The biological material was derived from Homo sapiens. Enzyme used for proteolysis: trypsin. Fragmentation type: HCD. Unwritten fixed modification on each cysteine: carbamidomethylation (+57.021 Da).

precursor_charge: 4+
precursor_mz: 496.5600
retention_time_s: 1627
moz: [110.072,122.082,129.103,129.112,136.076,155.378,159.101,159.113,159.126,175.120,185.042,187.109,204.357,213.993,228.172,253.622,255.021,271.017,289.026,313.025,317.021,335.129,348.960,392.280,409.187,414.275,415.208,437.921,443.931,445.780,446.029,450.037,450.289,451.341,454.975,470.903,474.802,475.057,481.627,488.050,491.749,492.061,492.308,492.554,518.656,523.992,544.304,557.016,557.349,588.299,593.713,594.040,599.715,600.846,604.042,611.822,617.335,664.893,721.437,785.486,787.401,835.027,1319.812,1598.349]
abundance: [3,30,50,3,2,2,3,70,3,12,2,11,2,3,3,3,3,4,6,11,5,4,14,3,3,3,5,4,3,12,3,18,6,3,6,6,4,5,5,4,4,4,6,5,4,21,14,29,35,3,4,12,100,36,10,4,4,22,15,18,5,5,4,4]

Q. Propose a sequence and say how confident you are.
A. SVKVKIKLGRKEKAQDR [90%]

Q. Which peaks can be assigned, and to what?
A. 599.72 -> y15 3+ | 159.11 -> a2 | 600.85 -> y10 2+ | 557.35 -> y14 3+ isotope | 557.02 -> y14 3+ | 664.89 -> y11 2+ | 523.99 -> y13 3+ | 450.04 -> y15 4+ | 785.49 -> y13 2+ | 721.44 -> y12 2+ | 544.30 -> y9 2+ | 175.12 -> y1 | 187.11 -> b2 | 492.31 -> parent-NH3 4+ | 450.29 -> y15 4+ isotope | 835.03 -> y14 2+ | 492.55 -> parent-NH3 4+ isotope | 475.06 -> y16 4+ isotope | 474.80 -> y16 4+ | 492.06 -> parent-H2O 4+ | 617.34 -> y5 | 392.28 -> b7 2+ | 414.28 -> b4 | 228.17 -> internal-VK